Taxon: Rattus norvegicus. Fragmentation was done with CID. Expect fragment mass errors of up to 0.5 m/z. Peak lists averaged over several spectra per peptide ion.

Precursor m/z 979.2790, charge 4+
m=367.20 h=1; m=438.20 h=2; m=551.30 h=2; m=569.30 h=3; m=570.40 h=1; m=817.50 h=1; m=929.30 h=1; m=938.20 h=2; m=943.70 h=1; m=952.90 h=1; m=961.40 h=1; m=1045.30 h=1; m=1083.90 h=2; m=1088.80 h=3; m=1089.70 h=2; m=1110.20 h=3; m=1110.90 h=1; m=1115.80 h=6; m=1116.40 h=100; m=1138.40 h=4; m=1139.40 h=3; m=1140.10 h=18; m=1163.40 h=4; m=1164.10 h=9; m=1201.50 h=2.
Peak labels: y31^3 1116.40, y20^2 1138.40, y33^3 1163.40, b6 569.30, b6-H2O 551.30, b6 13C 570.40
Potential peptides: {"LSLLAAPPSGSIGDC(+57.02)TVVSTIQLADEVLPHLLEVDRK": "90%"}
Modifications: carbamidomethylation on C15; Molecular formula: C172H289N45O56S; Residues whose order the peaks leave open: L1-L4, P7-V17, V18-K37